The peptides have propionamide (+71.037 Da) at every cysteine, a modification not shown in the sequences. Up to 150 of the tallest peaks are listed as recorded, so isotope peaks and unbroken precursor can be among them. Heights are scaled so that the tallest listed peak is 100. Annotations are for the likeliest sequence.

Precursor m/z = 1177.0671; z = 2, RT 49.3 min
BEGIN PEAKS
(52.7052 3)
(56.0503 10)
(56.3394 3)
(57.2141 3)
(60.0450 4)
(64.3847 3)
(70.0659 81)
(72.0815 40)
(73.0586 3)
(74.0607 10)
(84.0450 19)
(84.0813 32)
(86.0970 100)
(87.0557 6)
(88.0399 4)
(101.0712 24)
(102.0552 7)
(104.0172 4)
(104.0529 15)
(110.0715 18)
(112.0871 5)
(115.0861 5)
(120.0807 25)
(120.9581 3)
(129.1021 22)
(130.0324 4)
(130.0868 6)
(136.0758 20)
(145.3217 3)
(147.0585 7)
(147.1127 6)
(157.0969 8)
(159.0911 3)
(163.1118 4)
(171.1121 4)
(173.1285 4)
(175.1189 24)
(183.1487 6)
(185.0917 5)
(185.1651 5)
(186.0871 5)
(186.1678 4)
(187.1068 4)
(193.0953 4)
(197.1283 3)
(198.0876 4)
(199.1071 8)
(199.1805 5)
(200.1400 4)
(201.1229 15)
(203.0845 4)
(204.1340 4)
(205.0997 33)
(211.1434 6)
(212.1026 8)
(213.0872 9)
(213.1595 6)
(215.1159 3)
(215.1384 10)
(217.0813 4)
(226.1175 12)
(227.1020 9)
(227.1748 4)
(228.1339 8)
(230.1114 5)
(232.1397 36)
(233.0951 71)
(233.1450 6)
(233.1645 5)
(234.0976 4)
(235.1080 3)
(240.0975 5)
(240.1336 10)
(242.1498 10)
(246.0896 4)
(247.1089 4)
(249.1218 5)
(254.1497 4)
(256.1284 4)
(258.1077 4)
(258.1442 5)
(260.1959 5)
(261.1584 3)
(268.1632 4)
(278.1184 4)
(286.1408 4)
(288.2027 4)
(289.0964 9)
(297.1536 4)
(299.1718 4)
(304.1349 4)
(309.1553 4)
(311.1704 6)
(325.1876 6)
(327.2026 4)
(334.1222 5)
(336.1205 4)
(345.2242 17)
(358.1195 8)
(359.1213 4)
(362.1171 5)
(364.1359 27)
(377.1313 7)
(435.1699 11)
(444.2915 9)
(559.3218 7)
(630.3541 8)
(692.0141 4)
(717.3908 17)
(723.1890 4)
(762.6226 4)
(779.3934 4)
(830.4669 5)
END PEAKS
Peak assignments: 175.1189: y1 | 232.1397: y2 | 345.2242: y3 | 444.2915: y4 | 559.3218: y5 | 630.3541: y6 | 717.3908: y7 | 830.4669: y8 | 233.0951: b2 | 364.1359: b3 | 435.1699: b4 | 215.1159: y2-NH3 | 74.0607: a1 | 205.0997: a2 | 240.1336: int GSI-H2O | 258.1442: int GSI | 286.1408: int ADV | 289.0964: int CGG | 299.1718: int NAL | 334.1222: int MMA | 377.1313: int MAC | 60.0450: imm. S | 72.0815: imm. V | 84.0450: imm. Q-NH3 | 86.0970: imm. L/I | 87.0557: imm. N | 88.0399: imm. D | 101.0712: imm. Q | 104.0529: imm. M | 112.0871: imm. R-NH3 | 233.1450: y2+i | 234.0976: b2+i
Peptide: TMMACGGSIQTSVNALSADVLGR, 0.99
Elemental formula: C95H165N29O34S3; Monoisotopic mass: 2352.1236 Da; Mass error: -1.7 ppm; Matched intensity: 48%; Bond coverage: 11 of 22; Source protein: T-complex protein 1 subunit eta (CCT7, Q99832); Taxon: Homo sapiens; Stretches of unproven order: T1-M2, C5-A15

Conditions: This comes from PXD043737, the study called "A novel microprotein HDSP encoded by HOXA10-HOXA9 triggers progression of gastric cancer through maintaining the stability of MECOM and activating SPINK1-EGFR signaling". Organism: Homo sapiens. Proteolytic enzyme: trypsin. The peptide ions were fragmented by HCD; the mass spectrometer was Q Exactive HF.